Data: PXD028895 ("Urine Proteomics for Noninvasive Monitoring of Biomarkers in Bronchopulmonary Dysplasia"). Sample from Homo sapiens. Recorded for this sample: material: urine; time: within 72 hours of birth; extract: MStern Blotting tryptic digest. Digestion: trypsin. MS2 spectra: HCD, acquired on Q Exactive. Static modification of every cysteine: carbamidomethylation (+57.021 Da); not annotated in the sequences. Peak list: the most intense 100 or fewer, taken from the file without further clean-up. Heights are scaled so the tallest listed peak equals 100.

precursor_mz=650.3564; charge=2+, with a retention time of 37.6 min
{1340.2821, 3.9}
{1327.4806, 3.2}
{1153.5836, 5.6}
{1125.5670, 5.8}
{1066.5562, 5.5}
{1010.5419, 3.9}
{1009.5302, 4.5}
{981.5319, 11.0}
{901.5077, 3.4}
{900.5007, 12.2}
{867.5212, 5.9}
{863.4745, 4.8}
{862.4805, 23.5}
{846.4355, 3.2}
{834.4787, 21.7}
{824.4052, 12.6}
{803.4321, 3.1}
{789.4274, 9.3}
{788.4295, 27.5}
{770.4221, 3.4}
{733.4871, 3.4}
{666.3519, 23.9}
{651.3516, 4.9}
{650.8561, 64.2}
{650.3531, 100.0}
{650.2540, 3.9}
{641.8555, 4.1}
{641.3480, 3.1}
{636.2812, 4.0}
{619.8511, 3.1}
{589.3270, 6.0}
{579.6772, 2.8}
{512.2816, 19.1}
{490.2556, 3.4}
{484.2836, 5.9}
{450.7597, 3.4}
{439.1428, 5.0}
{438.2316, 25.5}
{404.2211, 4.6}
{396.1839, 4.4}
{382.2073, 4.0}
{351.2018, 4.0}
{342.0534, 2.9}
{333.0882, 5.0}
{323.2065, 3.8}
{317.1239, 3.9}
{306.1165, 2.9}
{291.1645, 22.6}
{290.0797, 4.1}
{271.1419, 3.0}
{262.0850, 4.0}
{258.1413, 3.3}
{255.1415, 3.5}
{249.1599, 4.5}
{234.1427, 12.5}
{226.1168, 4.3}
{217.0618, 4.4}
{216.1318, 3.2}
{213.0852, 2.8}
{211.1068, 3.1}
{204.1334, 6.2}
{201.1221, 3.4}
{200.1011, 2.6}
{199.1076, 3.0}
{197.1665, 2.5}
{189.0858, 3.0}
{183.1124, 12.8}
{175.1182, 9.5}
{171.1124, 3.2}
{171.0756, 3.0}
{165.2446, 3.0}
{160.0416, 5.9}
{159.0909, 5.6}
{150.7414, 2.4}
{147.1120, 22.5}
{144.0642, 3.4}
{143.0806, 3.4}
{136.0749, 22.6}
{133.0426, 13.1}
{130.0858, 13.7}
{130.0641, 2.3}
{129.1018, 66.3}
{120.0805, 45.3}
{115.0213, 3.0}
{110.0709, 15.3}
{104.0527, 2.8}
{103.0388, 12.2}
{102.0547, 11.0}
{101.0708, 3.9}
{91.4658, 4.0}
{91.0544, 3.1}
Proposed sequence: [Formyl]-DRLVPGPVFGSK
Confidence: moderate
Neutral mass: 1298.698 Da
Matched peaks:
147.1120	y1 +K
234.1427	y2 +S
291.1645	y3 +G
438.2316	y4 +F
788.4295	y8
512.2816	b4
666.3519	b6 +PG
382.2073	b7++ +P
862.4805	b8 +V
1009.5302	b9 +F
1066.5562	b10 +G
1153.5836	b11 +S
129.1018	y1-H2O
130.0858	y1-NH3
216.1318	y2-H2O
770.4221	y8-H2O
396.1839	b3-NH3
484.2836	a4
834.4787	a8
641.3480	precursor-H2O++
641.8555	precursor-NH3++
650.3531	precursor++
351.2018	internal VPGP
120.0805	immonium F
650.8561	precursor++ isotope
651.3516	precursor++ 2nd isotope
789.4274	y8 isotope
1010.5419	b9 isotope